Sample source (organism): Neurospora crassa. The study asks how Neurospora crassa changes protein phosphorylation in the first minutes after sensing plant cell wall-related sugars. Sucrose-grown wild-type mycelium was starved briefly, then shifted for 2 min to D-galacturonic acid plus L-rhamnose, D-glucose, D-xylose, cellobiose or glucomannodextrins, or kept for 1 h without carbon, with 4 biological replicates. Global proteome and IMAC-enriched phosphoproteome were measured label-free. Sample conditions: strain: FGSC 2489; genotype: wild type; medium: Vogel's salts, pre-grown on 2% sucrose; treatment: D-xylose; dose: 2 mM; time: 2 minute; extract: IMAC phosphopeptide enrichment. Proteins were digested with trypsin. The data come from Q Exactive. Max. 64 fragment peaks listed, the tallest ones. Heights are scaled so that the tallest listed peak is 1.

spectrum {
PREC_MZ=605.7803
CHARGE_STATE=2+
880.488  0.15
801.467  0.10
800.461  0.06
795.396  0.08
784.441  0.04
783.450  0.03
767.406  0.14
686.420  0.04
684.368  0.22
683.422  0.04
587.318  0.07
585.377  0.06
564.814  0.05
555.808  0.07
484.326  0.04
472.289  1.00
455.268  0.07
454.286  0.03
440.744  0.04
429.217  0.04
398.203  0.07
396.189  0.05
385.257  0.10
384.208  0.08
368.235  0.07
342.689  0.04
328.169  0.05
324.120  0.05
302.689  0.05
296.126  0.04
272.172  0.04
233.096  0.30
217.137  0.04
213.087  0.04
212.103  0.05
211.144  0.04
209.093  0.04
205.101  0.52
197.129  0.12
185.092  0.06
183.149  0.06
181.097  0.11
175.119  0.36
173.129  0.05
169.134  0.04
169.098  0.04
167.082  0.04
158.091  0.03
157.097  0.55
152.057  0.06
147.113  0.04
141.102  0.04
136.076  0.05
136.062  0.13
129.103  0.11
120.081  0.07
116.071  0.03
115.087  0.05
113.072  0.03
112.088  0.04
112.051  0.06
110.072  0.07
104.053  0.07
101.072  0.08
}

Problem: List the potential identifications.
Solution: TMLT(+79.97)PDPTVR
Certainty: 99%
Competing matches: none found

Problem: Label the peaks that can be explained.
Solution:
104.053  imm. M
112.088  imm. R-NH3
158.091  y1-NH3
175.119  y1
185.092  int PD-CO
205.101  a2
213.087  int PD
233.096  b2
328.169  b3-H2O
342.689  y6 2+
384.208  y7-H3PO4 2+
429.217  b4-H3PO4
440.744  y8-H3PO4 2+
455.268  y4-NH3
472.289  y4
587.318  y5
684.368  y6
767.406  y7-H3PO4
880.488  y8-H3PO4